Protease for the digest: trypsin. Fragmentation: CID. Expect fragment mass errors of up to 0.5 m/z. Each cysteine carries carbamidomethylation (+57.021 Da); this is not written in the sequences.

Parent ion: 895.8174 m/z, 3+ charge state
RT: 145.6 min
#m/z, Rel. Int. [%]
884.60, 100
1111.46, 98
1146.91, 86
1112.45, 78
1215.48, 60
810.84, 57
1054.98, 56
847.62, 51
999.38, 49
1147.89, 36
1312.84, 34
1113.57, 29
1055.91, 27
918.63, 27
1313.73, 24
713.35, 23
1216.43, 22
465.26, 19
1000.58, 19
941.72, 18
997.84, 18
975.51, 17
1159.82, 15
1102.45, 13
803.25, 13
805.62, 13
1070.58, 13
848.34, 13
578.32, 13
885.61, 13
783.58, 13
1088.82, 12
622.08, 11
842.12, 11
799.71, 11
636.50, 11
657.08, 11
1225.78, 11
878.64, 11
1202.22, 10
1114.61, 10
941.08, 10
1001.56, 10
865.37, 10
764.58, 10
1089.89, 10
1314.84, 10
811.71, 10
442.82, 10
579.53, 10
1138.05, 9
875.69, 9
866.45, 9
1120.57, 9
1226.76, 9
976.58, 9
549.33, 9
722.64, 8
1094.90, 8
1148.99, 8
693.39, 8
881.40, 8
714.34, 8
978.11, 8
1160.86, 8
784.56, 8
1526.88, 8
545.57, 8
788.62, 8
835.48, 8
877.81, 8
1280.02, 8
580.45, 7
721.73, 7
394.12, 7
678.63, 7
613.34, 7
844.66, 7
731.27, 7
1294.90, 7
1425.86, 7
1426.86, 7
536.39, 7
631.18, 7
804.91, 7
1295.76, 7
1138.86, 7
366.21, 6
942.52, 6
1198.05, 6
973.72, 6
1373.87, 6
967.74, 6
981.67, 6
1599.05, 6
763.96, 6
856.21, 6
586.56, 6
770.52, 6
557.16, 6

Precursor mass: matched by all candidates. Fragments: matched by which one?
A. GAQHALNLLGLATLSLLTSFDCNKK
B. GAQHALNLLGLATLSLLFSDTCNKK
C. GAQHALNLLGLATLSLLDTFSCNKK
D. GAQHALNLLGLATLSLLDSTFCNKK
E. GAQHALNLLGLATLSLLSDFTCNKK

C, which is GAQHALNLLGLATLSLLDTFSCNKK. In terms of matched b and y ions, the counts are 36 for A, 35 for B, 38 for C, 36 for D and 35 for E.

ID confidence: 0.99
Identified fragments:
549.33,y4
636.50,y5
783.58,y6
442.82,y7++
999.38,y8
1225.78,y10
613.34,y10++
1312.84,y11
657.08,y11++
1425.86,y12
713.35,y12++
1526.88,y13
763.96,y13++
799.71,y14++
856.21,y15++
941.08,y17++
997.84,y18++
1054.98,y19++
1111.46,y20++
1146.91,y21++
1215.48,y22++
810.84,y22+++
394.12,b4
465.26,b5
578.32,b6
805.62,b8
918.63,b9
975.51,b10
1088.82,b11
1159.82,b12
631.18,b13++
1373.87,b14
731.27,b15++
875.69,y16-H2O++
788.62,b8-NH3
678.63,b14-H2O++
366.21,a4
884.60,y7 or y16++
784.56,y6 13C
976.58,b10 13C
1000.58,y8 13C
1089.89,b11 13C
1160.86,b12 13C
1226.76,y10 13C
1313.73,y11 13C
1426.86,y12 13C